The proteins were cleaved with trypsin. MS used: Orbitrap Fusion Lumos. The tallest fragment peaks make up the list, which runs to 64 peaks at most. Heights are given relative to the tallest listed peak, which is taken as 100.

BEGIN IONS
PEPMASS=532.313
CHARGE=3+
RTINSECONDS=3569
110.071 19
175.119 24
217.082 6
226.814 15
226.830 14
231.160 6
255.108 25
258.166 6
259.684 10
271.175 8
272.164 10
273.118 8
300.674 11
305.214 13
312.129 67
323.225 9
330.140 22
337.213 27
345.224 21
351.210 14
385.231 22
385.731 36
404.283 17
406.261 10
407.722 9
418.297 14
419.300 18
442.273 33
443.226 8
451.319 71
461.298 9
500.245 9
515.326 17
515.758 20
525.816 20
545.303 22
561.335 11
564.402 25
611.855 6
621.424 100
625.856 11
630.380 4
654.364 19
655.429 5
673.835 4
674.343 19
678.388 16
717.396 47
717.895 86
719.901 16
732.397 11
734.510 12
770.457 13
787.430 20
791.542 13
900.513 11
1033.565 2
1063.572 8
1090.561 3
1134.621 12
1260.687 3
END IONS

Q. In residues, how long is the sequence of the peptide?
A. Length: 11 residues.

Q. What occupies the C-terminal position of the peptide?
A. Arginine, R.

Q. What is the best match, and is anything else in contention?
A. (+304.21)-RAYILEAEGIR
Estimated probability: 0.99

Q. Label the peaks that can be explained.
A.
- 175.119: y1
- 545.303: y5
- 345.224: y3
- 525.816: b6^2
- 787.430: y7
- 654.364: b9^2
- 674.343: y6
- 515.326: b2-17
- 678.388: b3-17
- 305.214: cleaved tag
- 1134.621: y10
- 561.335: b7^2
- 900.513: y8
- 625.856: b8^2
- 461.298: b5^2
- 271.175: y2-17
- 1063.572: y9
- 258.166: b2-17^2
- 231.160: b1^2

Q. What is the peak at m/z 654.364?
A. For m/z 654.364, the assignment is b9^2: the first 9 residues (RAYILEAEG), charge 2+.

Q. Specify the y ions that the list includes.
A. y1, y3, y5, y6, y7, y8, y9 and y10.